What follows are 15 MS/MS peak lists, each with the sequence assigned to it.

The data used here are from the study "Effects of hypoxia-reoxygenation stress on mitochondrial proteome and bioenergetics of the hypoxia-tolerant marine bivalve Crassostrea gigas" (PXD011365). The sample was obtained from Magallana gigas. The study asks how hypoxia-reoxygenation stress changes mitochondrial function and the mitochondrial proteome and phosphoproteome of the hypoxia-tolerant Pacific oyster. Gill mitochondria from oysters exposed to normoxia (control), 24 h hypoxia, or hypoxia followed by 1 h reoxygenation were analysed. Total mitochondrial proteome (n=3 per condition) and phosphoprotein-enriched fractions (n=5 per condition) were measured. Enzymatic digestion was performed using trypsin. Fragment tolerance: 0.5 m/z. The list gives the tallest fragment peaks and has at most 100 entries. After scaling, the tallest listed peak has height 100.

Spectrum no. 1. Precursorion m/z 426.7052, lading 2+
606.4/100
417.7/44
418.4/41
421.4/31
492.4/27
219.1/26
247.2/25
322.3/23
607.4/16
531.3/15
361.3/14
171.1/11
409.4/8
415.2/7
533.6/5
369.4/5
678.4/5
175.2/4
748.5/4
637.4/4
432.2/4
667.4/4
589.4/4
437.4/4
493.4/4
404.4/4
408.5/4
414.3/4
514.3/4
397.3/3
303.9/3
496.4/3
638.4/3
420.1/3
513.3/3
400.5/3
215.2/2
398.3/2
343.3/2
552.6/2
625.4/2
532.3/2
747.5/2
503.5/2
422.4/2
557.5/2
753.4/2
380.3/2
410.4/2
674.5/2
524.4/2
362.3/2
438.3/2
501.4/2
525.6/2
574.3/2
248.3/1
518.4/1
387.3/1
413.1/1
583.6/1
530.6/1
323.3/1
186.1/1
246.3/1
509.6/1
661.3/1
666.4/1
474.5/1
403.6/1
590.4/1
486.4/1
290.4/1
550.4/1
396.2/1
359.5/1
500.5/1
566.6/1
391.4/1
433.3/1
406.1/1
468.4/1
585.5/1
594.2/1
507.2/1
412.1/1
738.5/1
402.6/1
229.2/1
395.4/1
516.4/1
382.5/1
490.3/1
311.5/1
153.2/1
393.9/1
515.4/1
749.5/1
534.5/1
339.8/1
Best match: DMNAVFR, 0.99
Mods: none
Theoretical neutral mass: 851.3960 Da
Mass error: -0.1 ppm
Share of listed intensity explained: 67%
Bonds covered: 6 of 6
Annotation: y1 = 175.2, a2 = 219.1, b2 = 247.2, y5(2+) = 303.9, y2 = 322.3, b3-H2O = 343.3, b3 = 361.3, b3 iso1 = 362.3, y6(2+) = 369.4, b4-H2O = 414.3, b4-NH3 = 415.2, prec-H2O(2+) = 417.7, y3 = 421.4, y3 iso1 = 422.4, b4 = 432.2, b4 iso1 = 433.3, y4 = 492.4, y4 iso1 = 493.4, b5-H2O = 513.3, b5-NH3 = 514.3, b5-NH3 iso1 = 515.4, b5 = 531.3, b5 iso1 = 532.3, y5-NH3 = 589.4, y5-NH3 iso1 = 590.4, y5 = 606.4, y5 iso1 = 607.4, b6 = 678.4

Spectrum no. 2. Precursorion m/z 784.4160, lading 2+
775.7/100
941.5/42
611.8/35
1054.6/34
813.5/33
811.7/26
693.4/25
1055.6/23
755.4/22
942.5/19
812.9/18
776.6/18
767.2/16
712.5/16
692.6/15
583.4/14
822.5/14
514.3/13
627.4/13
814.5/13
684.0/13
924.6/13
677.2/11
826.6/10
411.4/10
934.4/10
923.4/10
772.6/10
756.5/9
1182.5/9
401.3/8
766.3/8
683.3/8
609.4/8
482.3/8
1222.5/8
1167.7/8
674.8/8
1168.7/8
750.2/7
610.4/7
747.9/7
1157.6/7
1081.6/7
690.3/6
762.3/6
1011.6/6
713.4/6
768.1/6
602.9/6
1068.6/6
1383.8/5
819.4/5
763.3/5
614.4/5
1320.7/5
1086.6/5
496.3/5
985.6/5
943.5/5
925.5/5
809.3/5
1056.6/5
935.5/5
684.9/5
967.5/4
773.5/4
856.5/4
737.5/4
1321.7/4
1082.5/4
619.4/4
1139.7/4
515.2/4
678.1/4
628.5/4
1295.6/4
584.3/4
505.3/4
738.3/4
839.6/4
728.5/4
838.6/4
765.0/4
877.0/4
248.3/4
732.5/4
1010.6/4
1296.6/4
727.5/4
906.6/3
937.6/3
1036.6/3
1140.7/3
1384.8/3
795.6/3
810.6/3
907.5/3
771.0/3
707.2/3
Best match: IASELLQTETAYTK, 0.99
Mods: none
Theoretical neutral mass: 1566.8141 Da
Mass error: +2.1 ppm
Share of listed intensity explained: 56%
Bonds covered: 10 of 13
Annotation: y2 = 248.3, b4 = 401.3, y3 = 411.4, y4 = 482.3, b5-H2O = 496.3, b5 = 514.3, b5 iso1 = 515.2, y5 = 583.4, b6-H2O = 609.4, b6 = 627.4, b6 iso1 = 628.5, y12-H2O(2+) = 683.3, y12(2+) = 692.6, y6 = 712.5, y6 iso1 = 713.4, b7-H2O = 737.5, b7 = 755.4, b7 iso1 = 756.5, prec-H2O(2+) = 775.7, y7 = 813.5, y7 iso1 = 814.5, b8-H2O = 838.6, b8-NH3 = 839.6, b8 = 856.5, y8-H2O = 923.4, y8-NH3 = 924.6, y8-NH3 iso1 = 925.5, y8 = 941.5, y8 iso1 = 942.5, b9-H2O = 967.5, b9 = 985.6, y9-H2O = 1036.6, y9 = 1054.6, y9 iso1 = 1055.6, b10-H2O = 1068.6, b10 = 1086.6, b11-H2O = 1139.7, b11 = 1157.6, y10 = 1167.7, b12 = 1320.7, b12 iso1 = 1321.7, y12 = 1383.8, y12 iso1 = 1384.8

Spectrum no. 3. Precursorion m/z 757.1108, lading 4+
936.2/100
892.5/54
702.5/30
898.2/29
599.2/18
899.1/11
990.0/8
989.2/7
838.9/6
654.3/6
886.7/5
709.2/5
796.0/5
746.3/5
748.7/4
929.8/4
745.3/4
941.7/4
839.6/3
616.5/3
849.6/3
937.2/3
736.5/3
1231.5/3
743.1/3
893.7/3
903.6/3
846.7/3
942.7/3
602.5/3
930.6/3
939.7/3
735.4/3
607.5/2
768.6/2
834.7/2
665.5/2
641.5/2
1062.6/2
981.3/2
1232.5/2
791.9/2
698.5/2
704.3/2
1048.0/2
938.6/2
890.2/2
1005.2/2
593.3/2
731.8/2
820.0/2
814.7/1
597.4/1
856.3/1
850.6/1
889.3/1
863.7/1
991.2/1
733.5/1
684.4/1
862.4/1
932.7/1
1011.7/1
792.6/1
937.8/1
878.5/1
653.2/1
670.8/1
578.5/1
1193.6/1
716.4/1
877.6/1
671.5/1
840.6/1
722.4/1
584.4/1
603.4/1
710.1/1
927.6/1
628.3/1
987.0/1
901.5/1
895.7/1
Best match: GYMC(cam)ELFDKSPDLFEDSLKDLVFEK, 0.99
Mods: carbamidomethylation on C4
Theoretical neutral mass: 3024.4137 Da
Mass error: +0.1 ppm
Share of listed intensity explained: 51%
Bonds covered: 6 of 24
Annotation: y15(3+) = 599.2, y12(2+) = 735.4, y14(2+) = 849.6, y22(3+) = 892.5, y15(2+) = 898.2, y23(3+) = 936.2, y16(2+) = 941.7, b10 = 1231.5, b10 iso1 = 1232.5

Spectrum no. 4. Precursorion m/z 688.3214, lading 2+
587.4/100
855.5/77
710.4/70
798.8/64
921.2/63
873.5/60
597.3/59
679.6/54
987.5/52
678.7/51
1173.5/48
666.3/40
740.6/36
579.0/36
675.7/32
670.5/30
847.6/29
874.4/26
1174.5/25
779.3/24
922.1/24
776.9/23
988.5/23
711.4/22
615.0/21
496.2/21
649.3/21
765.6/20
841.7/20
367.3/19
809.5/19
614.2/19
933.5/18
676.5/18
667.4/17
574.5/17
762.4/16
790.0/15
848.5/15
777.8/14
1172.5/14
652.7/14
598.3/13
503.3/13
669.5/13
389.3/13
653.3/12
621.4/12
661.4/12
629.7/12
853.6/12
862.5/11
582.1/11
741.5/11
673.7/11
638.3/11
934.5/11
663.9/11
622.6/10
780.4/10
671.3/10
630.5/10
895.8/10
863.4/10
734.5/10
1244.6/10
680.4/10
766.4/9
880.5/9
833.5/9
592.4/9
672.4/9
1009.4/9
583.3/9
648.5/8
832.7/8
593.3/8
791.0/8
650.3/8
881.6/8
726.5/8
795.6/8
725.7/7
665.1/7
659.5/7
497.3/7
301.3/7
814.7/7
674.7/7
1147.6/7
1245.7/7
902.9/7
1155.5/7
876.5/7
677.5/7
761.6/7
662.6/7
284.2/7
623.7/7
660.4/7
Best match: MAWNYITEYGK, 0.99
Mods: none
Theoretical neutral mass: 1374.6278 Da
Mass error: +0.3 ppm
Share of listed intensity explained: 43%
Bonds covered: 9 of 10
Annotation: y3 = 367.3, b3 = 389.3, y4 = 496.2, y4 iso1 = 497.3, b4 = 503.3, y9(2+) = 587.4, y5 = 597.3, y5 iso1 = 598.3, b5-NH3 = 649.3, b5-NH3 iso1 = 650.3, b5 = 666.3, b5 iso1 = 667.4, prec-H2O(2+) = 679.6, y6 = 710.4, y6 iso1 = 711.4, b6-NH3 = 762.4, b6 = 779.3, b6 iso1 = 780.4, b7-H2O = 862.5, y7 = 873.5, y7 iso1 = 874.4, b7 = 880.5, y8 = 987.5, y8 iso1 = 988.5, b8 = 1009.4, b9 = 1172.5, y9 = 1173.5, y9 iso1 = 1174.5, y10 = 1244.6, y10 iso1 = 1245.7

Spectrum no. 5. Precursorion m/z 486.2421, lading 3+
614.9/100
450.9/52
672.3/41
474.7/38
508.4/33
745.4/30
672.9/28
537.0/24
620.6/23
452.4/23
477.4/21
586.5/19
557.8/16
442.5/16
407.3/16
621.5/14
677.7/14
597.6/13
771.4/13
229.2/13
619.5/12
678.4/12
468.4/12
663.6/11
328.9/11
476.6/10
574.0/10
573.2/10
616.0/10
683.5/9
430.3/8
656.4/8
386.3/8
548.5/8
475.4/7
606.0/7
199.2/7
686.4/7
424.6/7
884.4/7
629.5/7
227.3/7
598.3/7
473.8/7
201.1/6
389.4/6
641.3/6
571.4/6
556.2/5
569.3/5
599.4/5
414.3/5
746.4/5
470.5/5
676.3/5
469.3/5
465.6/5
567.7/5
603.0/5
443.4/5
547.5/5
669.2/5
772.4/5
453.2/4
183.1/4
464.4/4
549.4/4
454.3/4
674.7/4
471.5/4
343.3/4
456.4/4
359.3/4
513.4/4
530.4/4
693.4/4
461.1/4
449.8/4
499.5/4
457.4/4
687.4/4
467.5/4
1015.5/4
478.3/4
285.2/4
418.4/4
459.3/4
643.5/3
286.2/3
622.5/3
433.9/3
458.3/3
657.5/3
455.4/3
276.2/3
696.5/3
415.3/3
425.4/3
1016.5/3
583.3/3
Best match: LDNVMLDSDGHIK, 0.99
Mods: none
Theoretical neutral mass: 1455.7028 Da
Mass error: +1.2 ppm
Share of listed intensity explained: 30%
Bonds covered: 8 of 12
Annotation: b2 = 229.2, y6(2+) = 328.9, b3 = 343.3, y7(2+) = 386.3, y9(2+) = 508.4, y10(2+) = 557.8, y5 = 569.3, b5 = 573.2, y11(2+) = 614.9, y6 = 656.4, y6 iso1 = 657.5, y12(2+) = 672.3, b6 = 686.4, b6 iso1 = 687.4, y7 = 771.4, y7 iso1 = 772.4, y8 = 884.4, y9 = 1015.5, y9 iso1 = 1016.5

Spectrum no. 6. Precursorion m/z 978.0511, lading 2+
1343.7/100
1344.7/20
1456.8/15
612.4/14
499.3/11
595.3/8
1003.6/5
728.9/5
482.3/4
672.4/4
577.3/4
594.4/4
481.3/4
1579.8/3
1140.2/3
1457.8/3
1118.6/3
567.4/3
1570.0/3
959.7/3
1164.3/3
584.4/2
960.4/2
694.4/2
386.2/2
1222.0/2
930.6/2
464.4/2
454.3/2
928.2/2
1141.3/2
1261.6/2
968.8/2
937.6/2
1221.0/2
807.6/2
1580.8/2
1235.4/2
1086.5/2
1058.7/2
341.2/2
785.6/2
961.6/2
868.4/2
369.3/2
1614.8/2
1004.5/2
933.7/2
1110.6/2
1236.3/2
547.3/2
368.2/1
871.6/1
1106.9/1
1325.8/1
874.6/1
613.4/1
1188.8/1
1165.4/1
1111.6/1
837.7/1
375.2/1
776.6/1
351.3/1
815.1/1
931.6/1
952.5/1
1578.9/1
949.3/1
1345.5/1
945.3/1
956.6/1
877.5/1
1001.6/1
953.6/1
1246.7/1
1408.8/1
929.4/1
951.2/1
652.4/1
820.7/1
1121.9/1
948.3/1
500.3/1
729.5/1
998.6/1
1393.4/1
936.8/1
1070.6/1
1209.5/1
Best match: SNLAIIPQDPVLFTGTIR, 0.99
Mods: none
Theoretical neutral mass: 1954.0888 Da
Mass error: -0.6 ppm
Share of listed intensity explained: 65%
Bonds covered: 6 of 17
Annotation: b4 = 386.2, b5-H2O = 481.3, b5-NH3 = 482.3, b5 = 499.3, b5 iso1 = 500.3, a6 = 584.4, b6-H2O = 594.4, b6-NH3 = 595.3, b6 = 612.4, b6 iso1 = 613.4, y12(2+) = 672.4, y6 = 694.4, y13(2+) = 728.9, y9 = 1003.6, y9 iso1 = 1004.5, y10 = 1118.6, y12 = 1343.7, y12 iso1 = 1344.7, y13 = 1456.8, y13 iso1 = 1457.8, y14 = 1570.0

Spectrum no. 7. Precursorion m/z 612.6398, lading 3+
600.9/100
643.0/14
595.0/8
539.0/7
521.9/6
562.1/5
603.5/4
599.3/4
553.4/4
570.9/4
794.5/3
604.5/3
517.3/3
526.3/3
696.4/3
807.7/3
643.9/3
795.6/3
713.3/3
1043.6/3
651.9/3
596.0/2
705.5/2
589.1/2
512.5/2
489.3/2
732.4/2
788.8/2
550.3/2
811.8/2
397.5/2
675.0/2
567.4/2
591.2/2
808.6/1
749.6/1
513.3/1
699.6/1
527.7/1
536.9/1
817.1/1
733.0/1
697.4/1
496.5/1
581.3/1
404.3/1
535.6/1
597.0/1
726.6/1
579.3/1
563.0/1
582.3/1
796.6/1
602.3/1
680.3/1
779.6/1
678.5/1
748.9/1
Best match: QILDEPPPSYESLYGK, 0.90
Mods: none
Theoretical neutral mass: 1834.8989 Da
Mass error: -0.7 ppm
Share of listed intensity explained: 3%
Bonds covered: 2 of 15
Annotation: b5 = 599.3, y9 = 1043.6

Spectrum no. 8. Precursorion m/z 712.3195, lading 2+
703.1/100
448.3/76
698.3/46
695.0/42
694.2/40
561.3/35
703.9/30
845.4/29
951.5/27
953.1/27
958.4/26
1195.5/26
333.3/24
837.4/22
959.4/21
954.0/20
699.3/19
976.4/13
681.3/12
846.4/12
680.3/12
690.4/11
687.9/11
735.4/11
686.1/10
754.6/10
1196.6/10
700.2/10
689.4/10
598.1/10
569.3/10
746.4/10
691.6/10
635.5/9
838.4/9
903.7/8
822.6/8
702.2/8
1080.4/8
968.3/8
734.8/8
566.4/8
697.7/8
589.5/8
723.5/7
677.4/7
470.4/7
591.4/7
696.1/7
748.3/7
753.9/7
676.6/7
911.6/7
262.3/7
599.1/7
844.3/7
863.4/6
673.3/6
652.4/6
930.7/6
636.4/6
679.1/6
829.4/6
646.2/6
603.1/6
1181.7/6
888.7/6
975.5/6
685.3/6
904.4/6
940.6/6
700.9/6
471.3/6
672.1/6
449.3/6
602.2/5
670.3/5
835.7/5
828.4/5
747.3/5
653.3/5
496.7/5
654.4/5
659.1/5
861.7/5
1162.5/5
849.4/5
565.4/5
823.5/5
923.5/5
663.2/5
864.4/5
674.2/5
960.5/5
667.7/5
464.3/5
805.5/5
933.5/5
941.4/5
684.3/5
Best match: EVDENEFIDASR, 0.99
Mods: none
Theoretical neutral mass: 1422.6263 Da
Mass error: -1.3 ppm
Share of listed intensity explained: 42%
Bonds covered: 8 of 11
Annotation: y2 = 262.3, y3 = 333.3, y4 = 448.3, y4 iso1 = 449.3, y5 = 561.3, b5-H2O = 569.3, y6-H2O = 690.4, b6-H2O = 698.3, prec-H2O(2+) = 703.1, y7 = 837.4, y7 iso1 = 838.4, b7-H2O = 845.4, b7 = 863.4, y8-H2O = 933.5, y8 = 951.5, b8-H2O = 958.4, b8 = 976.4, y9 = 1080.4, b10 = 1162.5, y10 = 1195.5, y10 iso1 = 1196.6

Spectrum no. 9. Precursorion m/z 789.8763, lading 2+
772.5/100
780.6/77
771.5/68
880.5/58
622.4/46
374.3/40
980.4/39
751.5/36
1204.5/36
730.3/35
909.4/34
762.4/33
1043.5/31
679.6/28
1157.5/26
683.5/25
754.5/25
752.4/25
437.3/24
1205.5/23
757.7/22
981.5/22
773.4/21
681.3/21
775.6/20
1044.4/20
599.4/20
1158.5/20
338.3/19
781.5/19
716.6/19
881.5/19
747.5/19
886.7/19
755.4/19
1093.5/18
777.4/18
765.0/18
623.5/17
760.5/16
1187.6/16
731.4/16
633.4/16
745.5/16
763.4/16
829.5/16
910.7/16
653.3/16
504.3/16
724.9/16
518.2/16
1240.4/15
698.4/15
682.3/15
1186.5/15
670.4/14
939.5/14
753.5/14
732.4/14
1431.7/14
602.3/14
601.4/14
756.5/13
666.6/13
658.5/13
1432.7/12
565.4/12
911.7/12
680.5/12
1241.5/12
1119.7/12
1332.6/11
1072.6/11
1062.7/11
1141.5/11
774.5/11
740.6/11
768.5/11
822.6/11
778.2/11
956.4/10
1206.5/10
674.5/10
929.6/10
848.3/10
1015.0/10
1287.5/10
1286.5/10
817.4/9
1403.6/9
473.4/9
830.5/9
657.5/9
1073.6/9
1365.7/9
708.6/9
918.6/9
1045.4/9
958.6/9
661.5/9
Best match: NVSGQIAFEESNQR, 0.99
Mods: none
Theoretical neutral mass: 1577.7434 Da
Mass error: -3.4 ppm
Share of listed intensity explained: 19%
Bonds covered: 7 of 13
Annotation: y4 = 504.3, b6 = 599.4, y5 = 633.4, b7-NH3 = 653.3, b7 = 670.4, y12(2+) = 683.5, y6 = 762.4, y6 iso1 = 763.4, prec-H2O(2+) = 780.6, b8 = 817.4, y7 = 909.4, y8 = 980.4, y8 iso1 = 981.5, y9 = 1093.5, y12 = 1365.7

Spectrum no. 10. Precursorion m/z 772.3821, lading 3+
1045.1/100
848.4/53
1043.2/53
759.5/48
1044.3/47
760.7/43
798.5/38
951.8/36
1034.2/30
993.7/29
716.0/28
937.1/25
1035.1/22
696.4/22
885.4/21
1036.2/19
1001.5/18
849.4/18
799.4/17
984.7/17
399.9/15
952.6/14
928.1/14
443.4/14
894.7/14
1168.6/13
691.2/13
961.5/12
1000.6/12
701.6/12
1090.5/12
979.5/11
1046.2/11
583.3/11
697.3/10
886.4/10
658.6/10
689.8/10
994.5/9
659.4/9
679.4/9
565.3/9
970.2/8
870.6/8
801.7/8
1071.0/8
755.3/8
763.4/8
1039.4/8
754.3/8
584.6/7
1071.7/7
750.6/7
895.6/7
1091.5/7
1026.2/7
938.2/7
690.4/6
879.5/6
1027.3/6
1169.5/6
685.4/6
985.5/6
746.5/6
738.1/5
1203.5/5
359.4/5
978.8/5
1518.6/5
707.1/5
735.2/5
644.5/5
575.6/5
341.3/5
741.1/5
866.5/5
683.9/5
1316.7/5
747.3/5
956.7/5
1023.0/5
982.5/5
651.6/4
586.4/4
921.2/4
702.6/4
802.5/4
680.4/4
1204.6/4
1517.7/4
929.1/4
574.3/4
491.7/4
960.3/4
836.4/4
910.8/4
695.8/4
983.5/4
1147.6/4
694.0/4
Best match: VMVLDSGHVTEFDSPDNLLAR, 0.99
Mods: none
Theoretical neutral mass: 2314.1263 Da
Mass error: -0.8 ppm
Share of listed intensity explained: 40%
Bonds covered: 12 of 20
Annotation: y3-H2O = 341.3, y3 = 359.4, y7(2+) = 399.9, b4 or y8(2+) = 443.4, y10-H2O(2+) = 565.3, y10(2+) = 574.3, y5 = 586.4, b12(2+) = 658.6, y12(2+) or y19-H2O(3+) = 689.8, y6 = 701.6, y6 iso1 = 702.6, b13(2+) = 716.0, b14(2+) = 759.5, y7 = 798.5, y7 iso1 = 799.4, y16-H2O(2+) = 870.6, y16(2+) = 879.5, y8 = 885.4, y8 iso1 = 886.4, y17-H2O(2+) = 928.1, y17(2+) = 937.1, b18-H2O(2+) = 970.2, y9-H2O = 982.5, y18-H2O(2+) = 984.7, y18(2+) = 993.7, y9 = 1000.6, y19-H2O(2+) = 1034.2, b10 = 1039.4, y19(2+) = 1043.2, y10 = 1147.6, b11 = 1168.6, b11 iso1 = 1169.5, b14 = 1517.7

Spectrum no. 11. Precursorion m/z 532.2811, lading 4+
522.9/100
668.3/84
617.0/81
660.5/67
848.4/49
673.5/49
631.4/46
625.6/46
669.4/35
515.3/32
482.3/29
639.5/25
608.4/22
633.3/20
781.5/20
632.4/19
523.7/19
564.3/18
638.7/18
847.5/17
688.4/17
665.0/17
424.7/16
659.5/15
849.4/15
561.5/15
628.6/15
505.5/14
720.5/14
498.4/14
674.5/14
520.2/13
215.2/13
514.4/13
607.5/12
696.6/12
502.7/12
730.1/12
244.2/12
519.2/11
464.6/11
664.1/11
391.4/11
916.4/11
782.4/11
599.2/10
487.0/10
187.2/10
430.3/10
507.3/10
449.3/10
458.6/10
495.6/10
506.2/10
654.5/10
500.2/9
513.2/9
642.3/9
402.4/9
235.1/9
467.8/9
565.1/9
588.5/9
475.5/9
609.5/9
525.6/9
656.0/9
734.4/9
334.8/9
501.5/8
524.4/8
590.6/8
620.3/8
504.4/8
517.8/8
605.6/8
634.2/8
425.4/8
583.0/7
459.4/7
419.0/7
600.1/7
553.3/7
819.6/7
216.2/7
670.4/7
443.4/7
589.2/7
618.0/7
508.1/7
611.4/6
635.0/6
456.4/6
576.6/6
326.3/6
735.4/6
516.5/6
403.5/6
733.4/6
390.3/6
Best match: FSQNEELKQQLLWTHPK, 0.99
Mods: none
Theoretical neutral mass: 2125.0956 Da
Mass error: -0.2 ppm
Share of listed intensity explained: 31%
Bonds covered: 9 of 16
Annotation: b2 = 235.1, y2 = 244.2, y4 = 482.3, b10(2+) = 617.0, y16(3+) = 660.5, y5 = 668.3, y5 iso1 = 669.4, b11(2+) = 673.5, y11(2+) = 696.6, b12(2+) = 730.1, y6 = 781.5, y6 iso1 = 782.4, b7 = 848.4, b7 iso1 = 849.4

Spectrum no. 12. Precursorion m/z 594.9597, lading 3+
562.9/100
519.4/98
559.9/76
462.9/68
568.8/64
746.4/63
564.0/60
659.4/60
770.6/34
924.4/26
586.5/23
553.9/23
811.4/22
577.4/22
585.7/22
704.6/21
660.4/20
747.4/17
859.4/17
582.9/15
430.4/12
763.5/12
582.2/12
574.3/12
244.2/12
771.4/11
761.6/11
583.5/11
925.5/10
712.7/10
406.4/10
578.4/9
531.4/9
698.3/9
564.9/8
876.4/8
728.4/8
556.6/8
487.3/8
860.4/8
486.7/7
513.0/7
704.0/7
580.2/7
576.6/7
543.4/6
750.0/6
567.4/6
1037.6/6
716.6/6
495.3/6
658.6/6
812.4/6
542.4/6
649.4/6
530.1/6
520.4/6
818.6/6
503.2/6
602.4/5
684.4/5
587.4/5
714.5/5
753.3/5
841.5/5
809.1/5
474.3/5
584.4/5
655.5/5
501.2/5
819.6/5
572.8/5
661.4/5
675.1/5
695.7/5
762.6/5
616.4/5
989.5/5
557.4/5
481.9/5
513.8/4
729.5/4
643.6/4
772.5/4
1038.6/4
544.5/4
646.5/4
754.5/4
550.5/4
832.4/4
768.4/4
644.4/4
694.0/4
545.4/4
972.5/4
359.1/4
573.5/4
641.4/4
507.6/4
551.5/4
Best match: HNSDPFLLISGQDDPK, 0.99
Mods: none
Theoretical neutral mass: 1781.8584 Da
Mass error: -0.6 ppm
Share of listed intensity explained: 51%
Bonds covered: 9 of 15
Annotation: y2 = 244.2, y3 = 359.1, b7(2+) = 406.4, y8(2+) = 430.4, b8(2+) = 462.9, y4 = 474.3, b9(2+) = 519.4, y10(2+) = 543.4, b10-H2O(2+) = 553.9, b10(2+) = 562.9, y5 = 602.4, y6-H2O = 641.4, y6 = 659.4, y6 iso1 = 660.4, b6 = 698.3, b13(2+) = 712.7, y7-H2O = 728.4, y7-H2O iso1 = 729.5, y7 = 746.4, y7 iso1 = 747.4, b14-H2O(2+) = 761.6, b14(2+) = 770.6, b7 = 811.4, b7 iso1 = 812.4, y8 = 859.4, y8 iso1 = 860.4, b8 = 924.4, b8 iso1 = 925.5, y9 = 972.5, b9 = 1037.6, b9 iso1 = 1038.6

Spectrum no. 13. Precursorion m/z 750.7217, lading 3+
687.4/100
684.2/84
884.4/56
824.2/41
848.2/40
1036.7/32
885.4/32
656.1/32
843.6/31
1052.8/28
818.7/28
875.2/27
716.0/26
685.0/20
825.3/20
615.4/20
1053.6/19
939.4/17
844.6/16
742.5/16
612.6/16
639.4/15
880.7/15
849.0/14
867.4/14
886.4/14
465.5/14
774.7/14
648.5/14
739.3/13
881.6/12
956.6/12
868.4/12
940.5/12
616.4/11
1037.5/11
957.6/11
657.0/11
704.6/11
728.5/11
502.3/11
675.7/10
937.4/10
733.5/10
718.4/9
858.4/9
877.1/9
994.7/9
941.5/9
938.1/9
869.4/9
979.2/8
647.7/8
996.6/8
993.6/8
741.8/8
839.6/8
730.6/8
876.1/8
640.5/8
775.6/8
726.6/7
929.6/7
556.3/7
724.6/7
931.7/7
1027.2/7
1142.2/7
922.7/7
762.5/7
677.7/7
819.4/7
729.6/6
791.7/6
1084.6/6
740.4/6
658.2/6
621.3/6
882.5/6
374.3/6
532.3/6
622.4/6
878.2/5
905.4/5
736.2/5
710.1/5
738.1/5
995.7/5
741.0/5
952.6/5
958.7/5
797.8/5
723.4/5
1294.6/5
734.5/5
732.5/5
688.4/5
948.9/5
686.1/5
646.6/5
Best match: YVAYC(cam)NIPGQGALDIIQNLK, 0.99
Mods: carbamidomethylation on C5
Theoretical neutral mass: 2249.1514 Da
Mass error: -3.6 ppm
Share of listed intensity explained: 32%
Bonds covered: 11 of 19
Annotation: y3 = 374.3, y4 = 502.3, b11(2+) = 612.6, y5 = 615.4, b12(2+) = 647.7, y13(2+) = 684.2, b13(2+) = 704.6, y6 = 728.5, y6 iso1 = 729.6, b15(2+) = 818.7, y7 = 843.6, y7 iso1 = 844.6, b7-NH3 = 867.4, b16(2+) = 875.2, b7 = 884.4, b7 iso1 = 885.4, y8 = 956.6, y18(2+) = 994.7, b19(2+) = 1052.8, y10 = 1084.6, b12 = 1294.6

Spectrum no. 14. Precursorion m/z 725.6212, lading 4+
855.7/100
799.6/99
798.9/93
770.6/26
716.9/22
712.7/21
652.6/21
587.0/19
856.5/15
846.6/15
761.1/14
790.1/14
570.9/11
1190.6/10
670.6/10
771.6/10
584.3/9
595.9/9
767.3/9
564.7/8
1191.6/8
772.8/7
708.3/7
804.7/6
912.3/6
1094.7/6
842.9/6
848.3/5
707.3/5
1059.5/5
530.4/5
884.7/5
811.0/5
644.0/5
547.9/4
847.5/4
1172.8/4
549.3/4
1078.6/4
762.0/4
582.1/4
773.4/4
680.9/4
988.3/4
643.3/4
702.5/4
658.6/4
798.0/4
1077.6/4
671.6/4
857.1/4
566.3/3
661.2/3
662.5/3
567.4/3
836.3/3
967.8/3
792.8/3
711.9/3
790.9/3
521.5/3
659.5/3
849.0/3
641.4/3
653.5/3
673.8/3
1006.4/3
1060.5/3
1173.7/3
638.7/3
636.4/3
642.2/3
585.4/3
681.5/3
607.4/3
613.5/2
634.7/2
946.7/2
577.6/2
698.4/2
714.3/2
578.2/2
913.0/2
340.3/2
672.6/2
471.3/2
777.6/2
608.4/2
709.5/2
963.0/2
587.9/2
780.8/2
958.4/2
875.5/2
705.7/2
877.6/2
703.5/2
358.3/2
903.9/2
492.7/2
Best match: GDGQLLGTFSTLIGSLNTSYQLWYHK, 0.90
Mods: none
Theoretical neutral mass: 2898.4552 Da
Mass error: +0.2 ppm
Share of listed intensity explained: 41%
Bonds covered: 7 of 25
Annotation: b5 = 471.3, y14(3+) = 570.9, b6 = 584.3, b6 iso1 = 585.4, b12(2+) = 595.9, b7 = 641.4, b13(2+) = 652.6, y10(2+) = 670.6, y12(2+) = 770.6, y13-H2O(2+) = 790.1, y13(2+) = 798.9, y14-H2O(2+) = 846.6, y14(2+) = 855.7, b12 = 1190.6, b12 iso1 = 1191.6

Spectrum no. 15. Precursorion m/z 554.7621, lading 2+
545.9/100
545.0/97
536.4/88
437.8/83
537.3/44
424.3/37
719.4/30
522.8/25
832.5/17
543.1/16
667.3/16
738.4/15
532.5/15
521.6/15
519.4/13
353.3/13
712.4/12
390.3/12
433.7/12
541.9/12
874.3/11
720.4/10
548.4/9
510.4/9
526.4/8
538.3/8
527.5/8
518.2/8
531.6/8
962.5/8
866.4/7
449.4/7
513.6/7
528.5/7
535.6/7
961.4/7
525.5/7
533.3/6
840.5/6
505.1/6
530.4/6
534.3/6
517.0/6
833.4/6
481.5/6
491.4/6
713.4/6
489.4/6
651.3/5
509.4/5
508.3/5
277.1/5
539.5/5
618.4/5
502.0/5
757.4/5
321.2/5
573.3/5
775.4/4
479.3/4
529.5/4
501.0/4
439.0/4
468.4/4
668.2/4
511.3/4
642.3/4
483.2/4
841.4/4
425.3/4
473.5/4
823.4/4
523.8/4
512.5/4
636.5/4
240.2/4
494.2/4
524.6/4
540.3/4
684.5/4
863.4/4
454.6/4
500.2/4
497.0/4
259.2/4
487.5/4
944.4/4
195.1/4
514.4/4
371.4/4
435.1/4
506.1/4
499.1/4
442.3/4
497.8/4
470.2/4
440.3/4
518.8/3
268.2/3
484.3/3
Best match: M(ox)EITENEVK, 0.90
Mods: oxidation on M1
Theoretical neutral mass: 1107.5118 Da
Mass error: -1.9 ppm
Share of listed intensity explained: 20%
Bonds covered: 7 of 8
Annotation: b2-H2O = 259.2, b2 = 277.1, b3 = 390.3, y4 = 489.4, b4 = 491.4, prec-H2O(2+) = 545.9, y5 = 618.4, y6 = 719.4, y6 iso1 = 720.4, y7 = 832.5, y7 iso1 = 833.4, b7 = 863.4, y8 = 961.4, b8 = 962.5